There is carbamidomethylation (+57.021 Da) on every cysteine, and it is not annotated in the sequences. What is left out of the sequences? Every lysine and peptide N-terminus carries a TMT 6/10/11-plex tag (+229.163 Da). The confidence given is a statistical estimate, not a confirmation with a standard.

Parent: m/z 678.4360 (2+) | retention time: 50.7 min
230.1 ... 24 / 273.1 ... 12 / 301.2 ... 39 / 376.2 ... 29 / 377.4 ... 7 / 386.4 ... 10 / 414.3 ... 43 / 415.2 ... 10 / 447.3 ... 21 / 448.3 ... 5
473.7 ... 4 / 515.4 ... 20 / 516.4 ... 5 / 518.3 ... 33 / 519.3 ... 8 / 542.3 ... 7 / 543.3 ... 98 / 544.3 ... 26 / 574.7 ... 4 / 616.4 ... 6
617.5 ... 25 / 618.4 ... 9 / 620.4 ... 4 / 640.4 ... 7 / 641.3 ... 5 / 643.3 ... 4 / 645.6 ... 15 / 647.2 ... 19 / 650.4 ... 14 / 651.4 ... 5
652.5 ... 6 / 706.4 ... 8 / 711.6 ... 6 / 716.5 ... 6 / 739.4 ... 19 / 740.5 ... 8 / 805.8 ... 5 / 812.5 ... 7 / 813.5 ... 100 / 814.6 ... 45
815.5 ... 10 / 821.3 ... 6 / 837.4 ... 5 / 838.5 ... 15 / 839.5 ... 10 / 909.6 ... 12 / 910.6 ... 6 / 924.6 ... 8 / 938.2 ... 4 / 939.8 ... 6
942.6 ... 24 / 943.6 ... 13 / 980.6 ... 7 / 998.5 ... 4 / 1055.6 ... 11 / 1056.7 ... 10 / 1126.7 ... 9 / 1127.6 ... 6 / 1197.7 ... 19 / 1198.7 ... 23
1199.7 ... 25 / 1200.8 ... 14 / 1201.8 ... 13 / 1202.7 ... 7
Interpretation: AIEPVVAAK (confident, 99%)
Modified residues: only the fixed ones; Calculated mass: 1354.8590 Da; Backbone bonds with an ion: 8 of 8; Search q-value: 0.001; Protein: CCT-theta (PECAL_6P10660, A0A8J2T2J6); Location: 163-171; Species: Pelagomonas calceolata; Precursor neutral mass: 1354.857 Da; Residues whose order the peaks leave open: none
What each peak is:
  273.1 a1
  301.2 b1
  376.2 y1
  377.4 y1 13C
  386.4 a2
  414.3 b2
  415.2 b2 13C
  447.3 y2
  448.3 y2 13C
  515.4 a3
  518.3 y3
  519.3 y3 13C
  543.3 b3
  544.3 b3 13C
  617.5 y4
  618.4 y4 13C
  640.4 b4
  716.5 y5
  739.4 b5
  740.5 b5 13C
  813.5 y6
  814.6 y6 13C
  838.5 b6
  839.5 b6 13C
  909.6 b7
  910.6 b7 13C
  924.6 y7-H2O
  942.6 y7
  943.6 y7 13C
  980.6 b8
  1055.6 y8
  1056.7 y8 13C

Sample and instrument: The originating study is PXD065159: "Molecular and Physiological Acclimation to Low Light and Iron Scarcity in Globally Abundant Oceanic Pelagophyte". The biological material was derived from Pelagomonas calceolata. The study examines how the marine pelagophyte Pelagomonas calceolata acclimates to combined iron and light limitation. Cultures grown at high or low light and iron replete, deplete, or iron-resupplied were sampled at day and night for TMT-labelled proteomics, pooled into five TMT 10-plex sets with internal reference channels and fractionated by high-pH chromatography. The sample: strain: CCMP1756; material: cells; medium: Aquil synthetic seawater; mixed conditions: iron replete, deplete and resupply at high and low light, day and night, plus pooled reference; fraction: 10. The protease here was trypsin. Spectra were acquired by CID fragmentation; the instrument was LTQ Orbitrap Velos. Low-resolution MS/MS; allow 0.5 m/z on fragment masses.